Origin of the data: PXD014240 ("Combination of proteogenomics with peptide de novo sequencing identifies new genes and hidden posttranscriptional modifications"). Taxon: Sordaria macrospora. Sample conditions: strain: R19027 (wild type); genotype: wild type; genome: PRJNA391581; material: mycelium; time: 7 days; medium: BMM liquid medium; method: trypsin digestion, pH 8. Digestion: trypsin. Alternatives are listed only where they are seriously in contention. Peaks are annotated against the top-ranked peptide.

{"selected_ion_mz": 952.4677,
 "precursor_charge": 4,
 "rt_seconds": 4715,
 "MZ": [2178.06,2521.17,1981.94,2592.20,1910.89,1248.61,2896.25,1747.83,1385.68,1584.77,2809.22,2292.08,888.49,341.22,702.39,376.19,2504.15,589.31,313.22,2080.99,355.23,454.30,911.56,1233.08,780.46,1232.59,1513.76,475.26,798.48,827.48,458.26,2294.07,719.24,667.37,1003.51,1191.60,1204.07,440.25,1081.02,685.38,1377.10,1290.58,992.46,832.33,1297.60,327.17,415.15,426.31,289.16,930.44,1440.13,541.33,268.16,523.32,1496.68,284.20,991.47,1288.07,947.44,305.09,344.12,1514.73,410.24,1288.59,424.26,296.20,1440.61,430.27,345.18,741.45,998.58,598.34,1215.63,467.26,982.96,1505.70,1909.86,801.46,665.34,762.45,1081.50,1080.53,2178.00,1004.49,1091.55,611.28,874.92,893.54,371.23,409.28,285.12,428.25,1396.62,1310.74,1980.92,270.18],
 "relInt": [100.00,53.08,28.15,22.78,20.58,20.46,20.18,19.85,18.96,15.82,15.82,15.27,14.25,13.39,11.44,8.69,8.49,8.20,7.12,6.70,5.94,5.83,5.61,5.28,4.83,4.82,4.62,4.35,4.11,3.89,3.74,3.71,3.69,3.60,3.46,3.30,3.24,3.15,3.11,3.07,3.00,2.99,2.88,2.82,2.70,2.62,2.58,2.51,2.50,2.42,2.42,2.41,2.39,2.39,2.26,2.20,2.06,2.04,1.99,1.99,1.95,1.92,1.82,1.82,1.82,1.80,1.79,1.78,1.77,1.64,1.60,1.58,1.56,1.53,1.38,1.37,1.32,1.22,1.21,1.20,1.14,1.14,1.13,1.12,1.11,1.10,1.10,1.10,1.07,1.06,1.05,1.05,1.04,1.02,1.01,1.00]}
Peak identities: 289.16 y3, 376.19 y4, 475.26 y5, 589.31 y6, 702.39 y7, 801.46 y8, 888.49 y9, 1003.51 y10, 1191.60 y12, 1248.61 y13, 1385.68 y14, 1513.76 y15, 1584.77 y16, 1747.83 y17, 1910.89 y18, 1981.94 y19, 991.47 y19 2+, 2080.99 y20, 2178.06 y21, 1204.07 y23 2+, 1232.59 y24 2+, 2521.17 y25, 2592.20 y26, 2809.22 y28, 2896.25 y29, 341.22 b4, 454.30 b5, 541.33 b6, 598.34 b7, 685.38 b8, 798.48 b9, 911.56 b10, 998.58 b11, 1215.63 b13, 1514.73 b17, 947.44 y18-NH3 2+, 982.96 y19-NH3 2+, 1080.53 y21-H2O 2+, 1081.02 y21-NH3 2+, 2504.15 y25-NH3, 1288.07 y26-NH3 2+, 1396.62 y28-NH3 2+, 1440.13 y29-NH3 2+, 1496.68 y30-NH3 2+, 523.32 b6-H2O, 667.37 b8-H2O, 780.46 b9-H2O, 893.54 b10-H2O, 313.22 a4, 426.31 a5, 270.18 int. VAV, 284.20 int. AVL, 305.09 int. SGC[+57.0215], 344.12 int. GGND, 345.18 int. LSGS, 371.23 int. AVLS
Sequence: AVAVLSGSLLSGC[+57.0215]AGGNDPVAYYAQHGTSDSVLNVSGGR
Certainty: high
Explained intensity: 84%
Bond coverage: 31 of 38
From protein: feruloyl esterase (SMACR_04544, A0A8S8ZPB0)
Species: Sordaria macrospora
Observed mass: 3805.842 Da